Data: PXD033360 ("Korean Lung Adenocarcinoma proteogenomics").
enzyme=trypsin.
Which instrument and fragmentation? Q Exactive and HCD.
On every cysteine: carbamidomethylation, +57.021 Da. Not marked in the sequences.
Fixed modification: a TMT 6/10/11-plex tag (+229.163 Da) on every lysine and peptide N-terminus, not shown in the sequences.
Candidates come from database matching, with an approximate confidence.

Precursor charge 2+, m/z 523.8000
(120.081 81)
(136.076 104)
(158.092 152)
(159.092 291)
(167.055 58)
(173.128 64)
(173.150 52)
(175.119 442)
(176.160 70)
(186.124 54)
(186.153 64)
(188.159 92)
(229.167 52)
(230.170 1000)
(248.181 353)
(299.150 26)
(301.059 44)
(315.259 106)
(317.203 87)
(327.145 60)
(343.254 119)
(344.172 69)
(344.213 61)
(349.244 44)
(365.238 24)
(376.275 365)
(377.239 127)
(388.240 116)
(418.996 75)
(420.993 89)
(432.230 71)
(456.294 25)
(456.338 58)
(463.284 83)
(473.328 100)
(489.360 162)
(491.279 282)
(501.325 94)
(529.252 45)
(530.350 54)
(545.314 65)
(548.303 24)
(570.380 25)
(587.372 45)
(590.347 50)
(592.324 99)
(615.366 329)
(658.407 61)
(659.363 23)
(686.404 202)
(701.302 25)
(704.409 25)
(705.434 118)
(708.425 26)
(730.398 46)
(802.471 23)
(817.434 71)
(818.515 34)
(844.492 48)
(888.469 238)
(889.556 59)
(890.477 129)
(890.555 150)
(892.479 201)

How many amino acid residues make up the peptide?
7 residues.

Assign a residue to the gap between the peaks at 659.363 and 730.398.
Taking the difference yields 71.035, in agreement with alanine (A), residue mass 71.037.

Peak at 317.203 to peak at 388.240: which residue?
The observed gap, 71.037, agrees with the residue mass of alanine (A), 71.037.

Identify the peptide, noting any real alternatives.
  SALNAWR: 0.99

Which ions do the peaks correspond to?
{"y1": 175.119, "y5": 659.363, "y6": 730.398, "b1": 317.203, "b2": 388.240, "b3": 501.325, "b4": 615.366, "b5": 686.404, "y1-NH3": 158.092, "y2-NH3": 344.172, "y4-NH3": 529.252, "a3": 473.328, "a4": 587.372, "a5": 658.407, "W immonium": 159.092, "cleaved tag": 230.170}

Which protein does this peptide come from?
Fructose-bisphosphate aldolase C (ALDOC, P09972), residues 309 to 315.

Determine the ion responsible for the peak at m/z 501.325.
The peak at m/z 501.325 comes from b3, that is, the first 3 residues (SAL), charge 1+.

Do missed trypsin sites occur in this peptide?
Missed cleavages: none.

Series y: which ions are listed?
y1, y5 and y6.